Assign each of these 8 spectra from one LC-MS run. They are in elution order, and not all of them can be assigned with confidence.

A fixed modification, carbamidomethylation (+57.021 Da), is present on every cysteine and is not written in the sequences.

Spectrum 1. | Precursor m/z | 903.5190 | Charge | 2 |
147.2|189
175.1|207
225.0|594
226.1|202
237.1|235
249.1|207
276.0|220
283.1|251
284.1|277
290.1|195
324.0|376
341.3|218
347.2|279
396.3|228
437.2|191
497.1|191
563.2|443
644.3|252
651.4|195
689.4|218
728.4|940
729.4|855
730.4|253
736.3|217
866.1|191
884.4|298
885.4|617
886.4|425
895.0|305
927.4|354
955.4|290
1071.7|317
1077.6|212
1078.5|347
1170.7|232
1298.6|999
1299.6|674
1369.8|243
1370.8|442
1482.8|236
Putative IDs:
#1 HSVLGAAVSVGVPQ[Deamidated]GVSLK (0.80)
Peak annotations: [(147.2, "y_1"), (225.0, "b_2"), (324.0, "b_3"), (347.2, "y_3"), (437.2, "b_4"), (729.4, "y_7"), (730.4, "y_7 M+1"), (885.4, "y_9"), (886.4, "y_9 M+1"), (1071.7, "y_11"), (1077.6, "b_12"), (1170.7, "y_12"), (1369.8, "y_15"), (1482.8, "y_16")]

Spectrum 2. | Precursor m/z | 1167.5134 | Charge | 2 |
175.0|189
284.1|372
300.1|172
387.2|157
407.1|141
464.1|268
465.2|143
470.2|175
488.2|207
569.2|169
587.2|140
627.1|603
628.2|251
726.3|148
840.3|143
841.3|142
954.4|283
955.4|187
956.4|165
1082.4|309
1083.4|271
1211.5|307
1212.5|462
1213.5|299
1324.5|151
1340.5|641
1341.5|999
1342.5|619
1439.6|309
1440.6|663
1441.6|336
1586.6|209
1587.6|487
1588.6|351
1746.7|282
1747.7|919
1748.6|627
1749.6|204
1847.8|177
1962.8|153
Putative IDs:
#1 TSLADVCFVEEQNNVYCER at M+1 (0.45)
#2 TSLADVCFVEEQNN[Deamidated]VYCER (0.15)
#3 TSLADVCFVEEQN[Deamidated]NVYCER (0.15)
#4 TSLADVCFVEEQ[Deamidated]NNVYCER (0.10)
Peak annotations, taking the likeliest candidate: [(175.0, "y_1"), (284.1, "b_3-H2O"), (464.1, "y_3"), (470.2, "b_5-H2O"), (488.2, "b_5"), (569.2, "b_6-H2O"), (587.2, "b_6"), (627.1, "y_4"), (628.2, "y_4 M+1"), (726.3, "y_5"), (840.3, "y_6"), (954.4, "y_7"), (955.4, "y_7 M+1"), (1082.4, "y_8"), (1211.5, "y_9"), (1340.5, "y_10"), (1439.6, "y_11"), (1586.6, "y_12"), (1746.7, "y_13")]

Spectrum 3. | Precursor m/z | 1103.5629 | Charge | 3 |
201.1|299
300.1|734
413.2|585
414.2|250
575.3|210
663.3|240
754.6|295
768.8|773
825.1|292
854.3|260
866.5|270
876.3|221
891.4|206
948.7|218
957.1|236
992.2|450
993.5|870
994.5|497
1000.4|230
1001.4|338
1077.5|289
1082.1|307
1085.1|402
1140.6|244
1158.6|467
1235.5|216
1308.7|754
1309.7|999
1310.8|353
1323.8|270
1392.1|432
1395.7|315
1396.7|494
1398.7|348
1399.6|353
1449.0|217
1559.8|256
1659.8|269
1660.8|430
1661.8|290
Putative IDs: not identified

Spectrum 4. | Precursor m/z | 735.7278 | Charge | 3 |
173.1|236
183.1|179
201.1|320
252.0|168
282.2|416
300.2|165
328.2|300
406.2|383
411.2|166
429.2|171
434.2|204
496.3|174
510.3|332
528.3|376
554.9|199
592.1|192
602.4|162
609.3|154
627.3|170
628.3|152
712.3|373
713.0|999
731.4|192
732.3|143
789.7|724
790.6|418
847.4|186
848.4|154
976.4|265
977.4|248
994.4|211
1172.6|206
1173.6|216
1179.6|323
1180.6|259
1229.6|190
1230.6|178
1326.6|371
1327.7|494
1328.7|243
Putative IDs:
#1 VTVLDVPGPPGPVEISN[Deamidated]VSAEK (0.70)
#2 VTVLDVPGPPGPVEISNVSAEK at M+1 (0.10)
Peak annotations, taking the likeliest candidate: [(173.1, "a_2"), (183.1, "b_2-H2O"), (201.1, "b_2"), (282.2, "b_3-H2O"), (300.2, "b_3"), (434.2, "y_4"), (510.3, "b_5-H2O"), (528.3, "b_5"), (609.3, "b_6-H2O"), (627.3, "b_6"), (713.0, "y_14++"), (789.7, "y_16++"), (848.4, "y_8"), (977.4, "y_9"), (1173.6, "y_11"), (1327.7, "y_13"), (1328.7, "y_13 M+1")]

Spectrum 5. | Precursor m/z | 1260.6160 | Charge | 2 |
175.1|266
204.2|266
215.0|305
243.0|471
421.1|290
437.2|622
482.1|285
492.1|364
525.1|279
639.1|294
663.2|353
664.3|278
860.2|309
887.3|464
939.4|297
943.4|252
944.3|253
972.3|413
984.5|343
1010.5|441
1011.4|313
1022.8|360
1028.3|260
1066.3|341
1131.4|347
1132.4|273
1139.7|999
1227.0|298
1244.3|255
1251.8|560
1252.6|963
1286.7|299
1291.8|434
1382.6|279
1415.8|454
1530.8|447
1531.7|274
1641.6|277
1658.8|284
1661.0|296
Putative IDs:
#1 IEFSKEQQ[Deamidated]DEFKEAFLLFDR (0.40)
#2 IEFSKEQ[Deamidated]QDEFKEAFLLFDR (0.05)
Peak annotations, taking the likeliest candidate: [(175.1, "y_1"), (215.0, "a_2"), (243.0, "b_2"), (437.2, "y_3"), (663.2, "y_5"), (1010.5, "y_8"), (1011.4, "y_8 M+1"), (1022.8, "y_16++"), (1066.3, "y_17++"), (1139.7, "y_18++"), (1251.8, "parent-H2O++"), (1382.6, "b_11"), (1658.8, "y_13")]

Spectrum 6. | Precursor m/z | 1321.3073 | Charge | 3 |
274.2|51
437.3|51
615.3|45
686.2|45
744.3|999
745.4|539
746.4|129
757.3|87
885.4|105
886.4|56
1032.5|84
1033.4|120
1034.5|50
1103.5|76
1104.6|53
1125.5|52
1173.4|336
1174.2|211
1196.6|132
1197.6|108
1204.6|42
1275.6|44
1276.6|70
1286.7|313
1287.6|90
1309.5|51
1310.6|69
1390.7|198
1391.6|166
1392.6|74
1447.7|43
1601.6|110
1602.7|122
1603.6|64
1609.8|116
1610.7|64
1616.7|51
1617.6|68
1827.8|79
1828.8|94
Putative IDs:
#1 KEIEDAAQFATADPEPPLEELGYHIYSSDPPFEVR at M+1 (0.65)
Peak annotations: [(274.2, "y_2"), (615.3, "b_5"), (686.2, "b_6"), (744.3, "y_6"), (745.4, "y_6 M+1"), (757.3, "b_7"), (885.4, "b_8"), (886.4, "b_8 M+1"), (1032.5, "b_9"), (1033.4, "y_9"), (1034.5, "y_9 M+1"), (1103.5, "b_10"), (1104.6, "b_10 M+1"), (1173.4, "y_20++"), (1196.6, "y_10"), (1197.6, "y_10 M+1"), (1204.6, "b_11"), (1275.6, "b_12"), (1309.5, "y_11"), (1390.7, "b_13"), (1391.6, "b_13 M+1"), (1602.7, "y_28++"), (1609.8, "y_13"), (1610.7, "y_13 M+1"), (1616.7, "b_15")]

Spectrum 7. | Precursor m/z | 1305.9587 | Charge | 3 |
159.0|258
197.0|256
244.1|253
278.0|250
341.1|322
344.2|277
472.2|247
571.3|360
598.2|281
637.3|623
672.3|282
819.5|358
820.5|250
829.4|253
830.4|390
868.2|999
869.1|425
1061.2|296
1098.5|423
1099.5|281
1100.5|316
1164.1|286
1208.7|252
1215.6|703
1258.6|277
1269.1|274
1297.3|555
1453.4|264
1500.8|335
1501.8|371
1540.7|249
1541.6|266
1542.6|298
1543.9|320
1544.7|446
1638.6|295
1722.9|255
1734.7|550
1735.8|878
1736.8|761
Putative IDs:
#1 KVLMVEEPSMNLEWLYGCPPPYHTFEEPVYMK at M+2 (0.90)
Peak annotations: [(159.0, "imm. W"), (278.0, "y_2"), (341.1, "b_3"), (472.2, "b_4"), (571.3, "b_5"), (637.3, "y_5"), (672.3, "a_6"), (819.5, "y_13++"), (829.4, "b_7"), (868.2, "y_14++"), (1258.6, "b_11"), (1500.8, "b_13"), (1540.7, "y_12"), (1541.6, "y_12 M+1"), (1734.7, "y_14")]

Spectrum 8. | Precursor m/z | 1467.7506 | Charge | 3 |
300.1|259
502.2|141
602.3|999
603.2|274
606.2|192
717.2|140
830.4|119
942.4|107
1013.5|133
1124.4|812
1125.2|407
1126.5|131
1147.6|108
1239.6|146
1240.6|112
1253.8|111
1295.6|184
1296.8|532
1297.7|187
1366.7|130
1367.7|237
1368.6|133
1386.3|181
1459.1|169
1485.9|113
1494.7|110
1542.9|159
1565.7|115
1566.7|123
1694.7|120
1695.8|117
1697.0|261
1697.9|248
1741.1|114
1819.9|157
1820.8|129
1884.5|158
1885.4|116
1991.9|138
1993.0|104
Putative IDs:
#1 LADFSVETGSPIVLEATYTGTPPISVSWIKDEYLISQSER at M+2 (0.35)
#2 LADFSVETGSPIVLEATYTGTPPISVSWIKDEYLISQ[Deamidated]SER at M+1 (0.25)
Peak annotations, taking the likeliest candidate: [(300.1, "b_3"), (502.2, "y_4-NH3"), (606.2, "y_5"), (1124.4, "y_9 or y_19++"), (1239.6, "y_10"), (1240.6, "y_10 M+1"), (1253.8, "y_22++"), (1367.7, "y_11"), (1368.6, "y_11 M+1"), (1485.9, "y_26++"), (1697.0, "y_30++"), (1819.9, "y_33++")]

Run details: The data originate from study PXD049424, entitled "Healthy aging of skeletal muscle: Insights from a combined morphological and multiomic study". Sampled organism(s): Homo sapiens. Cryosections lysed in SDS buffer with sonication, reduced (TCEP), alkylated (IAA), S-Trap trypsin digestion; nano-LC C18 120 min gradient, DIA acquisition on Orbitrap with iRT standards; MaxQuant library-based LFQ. Recorded for this sample: material: skeletal muscle biopsy; clinical group: healthy (no neuromuscular disorder); extract: whole tissue protein lysate, tryptic digest. Proteolysis: trypsin. MS instrument: Orbitrap Fusion Lumos | fragmentation: HCD. Low-resolution MS/MS; allow 0.5 m/z on fragment masses.